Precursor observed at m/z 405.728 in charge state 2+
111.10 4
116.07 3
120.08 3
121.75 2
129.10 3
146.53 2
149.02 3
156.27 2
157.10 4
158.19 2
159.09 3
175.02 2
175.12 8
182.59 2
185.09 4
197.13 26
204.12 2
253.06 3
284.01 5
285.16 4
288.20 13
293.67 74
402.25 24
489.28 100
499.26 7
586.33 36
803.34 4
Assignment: [-17.0265]-QLPSNLR
Confidence: secure, 99%
PTMs: cyclisation to pyroglutamate on the N-terminus | Molecular formula: C35H59N11O11 | Calculated mass: 809.4396 Da | Intensity explained: 85% | Cleavages seen: 5 of 6 | Species: Homo sapiens | Order not shown by the fragments: Q1-L2
Explained peaks:
mz,ion
157.10,int PS-28
175.12,y1
185.09,int PS
197.13,a2
285.16,y5-17^2
288.20,y2
293.67,y5^2
402.25,y3
489.28,y4
586.33,y5

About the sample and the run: Sample species: Homo sapiens. Peptides were generated by digestion with trypsin. Fragmented by HCD.